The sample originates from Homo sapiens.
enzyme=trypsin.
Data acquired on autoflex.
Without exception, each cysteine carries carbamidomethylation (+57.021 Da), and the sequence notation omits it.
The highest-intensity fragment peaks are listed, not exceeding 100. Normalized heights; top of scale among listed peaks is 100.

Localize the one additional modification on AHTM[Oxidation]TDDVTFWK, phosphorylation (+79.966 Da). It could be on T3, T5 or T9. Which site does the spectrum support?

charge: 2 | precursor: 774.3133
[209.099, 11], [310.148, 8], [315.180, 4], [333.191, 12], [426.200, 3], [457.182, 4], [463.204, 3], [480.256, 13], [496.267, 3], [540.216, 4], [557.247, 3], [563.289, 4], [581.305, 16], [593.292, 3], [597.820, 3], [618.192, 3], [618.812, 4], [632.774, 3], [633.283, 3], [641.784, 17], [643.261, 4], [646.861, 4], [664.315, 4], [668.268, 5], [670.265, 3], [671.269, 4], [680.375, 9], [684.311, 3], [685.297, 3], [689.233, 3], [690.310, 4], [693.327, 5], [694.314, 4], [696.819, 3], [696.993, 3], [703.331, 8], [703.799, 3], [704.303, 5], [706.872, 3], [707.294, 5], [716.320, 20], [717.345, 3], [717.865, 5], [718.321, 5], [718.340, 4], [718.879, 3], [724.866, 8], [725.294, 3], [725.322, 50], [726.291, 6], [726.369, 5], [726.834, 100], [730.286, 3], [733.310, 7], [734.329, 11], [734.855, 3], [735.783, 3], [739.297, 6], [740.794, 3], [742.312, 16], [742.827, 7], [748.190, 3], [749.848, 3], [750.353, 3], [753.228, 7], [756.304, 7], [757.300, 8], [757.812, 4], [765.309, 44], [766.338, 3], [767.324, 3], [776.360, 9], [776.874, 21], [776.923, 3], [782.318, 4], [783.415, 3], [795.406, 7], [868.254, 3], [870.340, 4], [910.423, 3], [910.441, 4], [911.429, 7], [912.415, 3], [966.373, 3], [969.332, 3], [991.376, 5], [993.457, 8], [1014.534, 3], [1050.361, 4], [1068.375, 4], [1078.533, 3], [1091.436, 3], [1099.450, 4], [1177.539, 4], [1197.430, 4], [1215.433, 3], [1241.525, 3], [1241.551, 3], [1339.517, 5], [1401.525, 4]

Compatible with b3 at 310.148, b4 at 457.182 and y8 at 1091.436: T5. Not compatible: T3. ion(s): y4 at 581.305, y5 at 680.375 and y6 at 795.406 | fits: T5 | does not fit: T9. The site of modification is T5; the peptide is AHTM[Oxidation]T[Phospho]DDVTFWK.

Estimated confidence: 99%
What each peak is:
- 209.099: b2
- 310.148: b3
- 315.180: y2-H2O
- 333.191: y2
- 457.182: b4
- 480.256: y3
- 540.216: b5-H3PO4
- 563.289: y4-H2O
- 581.305: y4
- 670.265: y10 2+
- 680.375: y5
- 725.322: parent-H3PO4 2+
- 730.286: y11-NH3 2+
- 742.312: parent-CH4SO 2+
- 753.228: b6
- 765.309: parent-H2O 2+
- 795.406: y6
- 868.254: b7
- 910.423: y7
- 993.457: y8-H3PO4
- 1050.361: b9-H2O
- 1068.375: b9
- 1091.436: y8
- 1197.430: b10-H2O
- 1215.433: b10
- 1241.551: y10-H3PO4
- 1339.517: y10
- 1401.525: b11